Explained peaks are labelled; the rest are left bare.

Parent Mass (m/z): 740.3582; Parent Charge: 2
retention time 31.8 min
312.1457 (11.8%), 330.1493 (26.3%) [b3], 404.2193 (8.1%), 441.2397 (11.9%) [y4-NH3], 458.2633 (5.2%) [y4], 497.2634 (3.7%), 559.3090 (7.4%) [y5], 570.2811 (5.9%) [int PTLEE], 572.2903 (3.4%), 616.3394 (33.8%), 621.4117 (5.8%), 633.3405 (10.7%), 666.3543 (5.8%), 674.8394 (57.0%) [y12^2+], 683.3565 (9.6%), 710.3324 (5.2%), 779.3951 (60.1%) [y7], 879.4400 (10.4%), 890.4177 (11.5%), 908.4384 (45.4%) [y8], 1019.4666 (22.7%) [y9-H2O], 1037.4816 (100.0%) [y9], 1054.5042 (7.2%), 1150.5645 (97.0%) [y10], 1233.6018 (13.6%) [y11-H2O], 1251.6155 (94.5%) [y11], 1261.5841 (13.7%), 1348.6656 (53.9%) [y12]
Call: MPTLEEYGTN[Ammonia-loss]LTK (confidence 70%)

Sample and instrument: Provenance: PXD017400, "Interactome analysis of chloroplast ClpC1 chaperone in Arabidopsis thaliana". The analysed material came from Arabidopsis thaliana. Sample conditions: material: rosette leaf, StrepTactin affinity eluate. Proteolysis was carried out with trypsin. Analysis was carried out on Q Exactive.